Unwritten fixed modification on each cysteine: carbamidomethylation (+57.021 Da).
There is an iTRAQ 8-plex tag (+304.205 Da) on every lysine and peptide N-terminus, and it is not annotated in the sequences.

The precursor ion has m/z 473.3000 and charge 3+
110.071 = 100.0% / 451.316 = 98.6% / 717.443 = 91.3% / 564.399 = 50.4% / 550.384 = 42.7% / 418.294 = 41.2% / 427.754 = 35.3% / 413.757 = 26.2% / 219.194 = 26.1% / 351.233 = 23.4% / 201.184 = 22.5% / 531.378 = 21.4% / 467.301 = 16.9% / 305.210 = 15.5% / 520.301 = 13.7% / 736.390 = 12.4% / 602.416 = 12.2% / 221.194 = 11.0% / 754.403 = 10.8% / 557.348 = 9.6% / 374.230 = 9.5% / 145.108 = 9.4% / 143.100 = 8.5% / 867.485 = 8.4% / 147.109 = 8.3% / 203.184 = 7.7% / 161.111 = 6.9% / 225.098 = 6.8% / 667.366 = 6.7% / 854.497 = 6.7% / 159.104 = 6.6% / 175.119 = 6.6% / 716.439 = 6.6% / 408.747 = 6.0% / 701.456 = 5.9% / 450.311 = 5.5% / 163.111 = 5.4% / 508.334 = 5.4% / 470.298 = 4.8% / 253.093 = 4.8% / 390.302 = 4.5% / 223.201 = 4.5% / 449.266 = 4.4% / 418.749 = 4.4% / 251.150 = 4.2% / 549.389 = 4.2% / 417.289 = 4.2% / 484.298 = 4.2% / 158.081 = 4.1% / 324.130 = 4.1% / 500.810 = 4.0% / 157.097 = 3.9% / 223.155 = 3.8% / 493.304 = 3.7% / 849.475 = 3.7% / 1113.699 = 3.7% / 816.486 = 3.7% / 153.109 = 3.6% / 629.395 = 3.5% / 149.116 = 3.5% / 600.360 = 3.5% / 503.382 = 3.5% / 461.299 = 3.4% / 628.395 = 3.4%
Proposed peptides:
1. LLADHLK | 90%
Mods: only the fixed ones; Molecular formula: C51[13C]14H112N16[15N]2O16; Theoretical neutral mass: 1416.8914 Da; Precursor mass error: -9.3 ppm; Share of listed intensity explained: 63%; Backbone bonds with an ion: 6 of 6; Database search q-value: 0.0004; Source protein: FAD dependent oxidoreductase (PHATRDRAFT_39046, B7G7N7); Residues the ladder does not order: none
Annotation: H immonium at 110.071; y1 at 451.316; b4 at 717.443; y2 at 564.399; b1 at 418.294; b5++ at 427.754; y3++ at 351.233; b2 at 531.378; p-H2O+++ at 467.301; intact tag at 305.210; b3 at 602.416; internal DH-CO at 225.098; b5 at 854.497; y4++ at 408.747; y3 at 701.456; internal DH at 253.093; a1 at 390.302; b5-H2O++ at 418.749; internal HL at 251.150; b6++ at 484.298; internal ADH at 324.130; y6++ at 500.810; internal HL-CO at 223.155; y4 at 816.486; a2 at 503.382

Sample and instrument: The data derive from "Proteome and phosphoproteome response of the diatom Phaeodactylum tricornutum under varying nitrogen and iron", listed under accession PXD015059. Species: Phaeodactylum tricornutum. Sample details: material: cells. Digestion: trypsin. The spectra were recorded on LTQ Orbitrap Velos.